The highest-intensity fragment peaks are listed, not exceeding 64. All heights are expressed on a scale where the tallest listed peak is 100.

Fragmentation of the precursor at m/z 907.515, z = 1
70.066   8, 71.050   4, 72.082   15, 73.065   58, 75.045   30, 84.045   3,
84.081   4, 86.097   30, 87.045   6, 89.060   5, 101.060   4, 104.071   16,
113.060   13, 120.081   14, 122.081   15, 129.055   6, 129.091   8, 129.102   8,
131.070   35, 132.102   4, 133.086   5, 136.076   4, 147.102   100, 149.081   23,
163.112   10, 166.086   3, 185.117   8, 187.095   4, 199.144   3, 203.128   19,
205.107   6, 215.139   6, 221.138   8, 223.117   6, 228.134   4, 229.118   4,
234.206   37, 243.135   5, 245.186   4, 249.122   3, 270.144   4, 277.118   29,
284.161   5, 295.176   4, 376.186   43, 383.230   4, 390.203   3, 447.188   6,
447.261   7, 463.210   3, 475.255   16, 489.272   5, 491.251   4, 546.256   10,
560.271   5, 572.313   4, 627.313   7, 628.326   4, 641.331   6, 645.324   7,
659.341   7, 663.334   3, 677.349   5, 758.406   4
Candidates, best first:
* FEVVSTLI (confident)
Elemental formula: C43H70N8O13 | Intensity explained: 24% | Backbone bonds with an ion: 5 of 7 | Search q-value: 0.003
Peaks accounted for: Imm-V (72.082), Imm-E-H2O (84.045), Imm-L/I (86.097), Imm-F (120.081), y1 (132.102), y2 (245.186), a2 (249.122), b2 (277.118), b3 (376.186), a4 (447.261), b4 (475.255), b6-H2O (645.324), b6 (663.334), b7-H2O (758.406)

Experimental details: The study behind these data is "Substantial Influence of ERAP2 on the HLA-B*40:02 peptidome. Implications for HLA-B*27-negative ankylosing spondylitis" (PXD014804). Organism of origin: Homo sapiens. Sample details: strain: HMy2.C1R transfected with HLA-B*40:02; material: B lymphoblastoid cells; extract: HLA class I-bound peptides (W6/32 immunoaffinity, acid elution). No digest: the peptides were measured without adding a protease. Fragmentation was carried out by HCD, with Q Exactive as the instrument.